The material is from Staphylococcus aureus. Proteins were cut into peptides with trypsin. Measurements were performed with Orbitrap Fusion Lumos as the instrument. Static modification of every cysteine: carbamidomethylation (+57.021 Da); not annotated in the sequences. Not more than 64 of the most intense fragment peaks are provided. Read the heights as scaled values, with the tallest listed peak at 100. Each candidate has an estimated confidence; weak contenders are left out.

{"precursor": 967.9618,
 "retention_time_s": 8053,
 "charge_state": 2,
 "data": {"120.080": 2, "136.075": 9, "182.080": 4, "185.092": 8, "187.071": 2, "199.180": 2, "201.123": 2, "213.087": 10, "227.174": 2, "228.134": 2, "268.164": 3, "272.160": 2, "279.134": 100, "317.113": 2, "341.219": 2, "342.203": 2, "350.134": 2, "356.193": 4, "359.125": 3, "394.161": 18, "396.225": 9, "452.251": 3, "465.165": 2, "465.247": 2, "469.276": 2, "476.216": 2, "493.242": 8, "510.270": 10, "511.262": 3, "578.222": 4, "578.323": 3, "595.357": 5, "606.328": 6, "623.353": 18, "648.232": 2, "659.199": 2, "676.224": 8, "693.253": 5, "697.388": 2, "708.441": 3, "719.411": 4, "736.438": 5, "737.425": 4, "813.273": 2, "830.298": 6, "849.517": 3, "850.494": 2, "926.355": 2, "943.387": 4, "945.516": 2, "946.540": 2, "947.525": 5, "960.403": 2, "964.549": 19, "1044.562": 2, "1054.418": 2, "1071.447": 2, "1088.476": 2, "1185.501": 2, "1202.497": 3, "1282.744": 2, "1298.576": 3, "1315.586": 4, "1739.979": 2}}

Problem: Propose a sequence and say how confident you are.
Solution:
1. DAYDNNPGLQNLLLDPY (99%)

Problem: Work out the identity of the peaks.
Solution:
136.075,imm(Y)
182.080,y1
185.092,internal-DP-CO
187.071,b2
199.180,internal-LL-CO
213.087,internal-DP
227.174,internal-LL
228.134,internal-NL
268.164,internal-PGL
279.134,y2
341.219,internal-NLL
342.203,internal-LLD
350.134,b3
356.193,internal-LQN
394.161,y3
396.225,internal-PGLQ
465.165,b4
469.276,internal-LQNL
510.270,internal-PGLQN
623.353,internal-PGLQNL
676.224,b6-NH3
693.253,b6
830.298,b8-NH3
943.387,b9-NH3
960.403,b9
1071.447,b10-NH3
1088.476,b10
1202.497,b11
1298.576,b12-NH3
1315.586,b12

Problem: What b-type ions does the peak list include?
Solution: b2, b3, b4, b6, b9, b10, b11 and b12.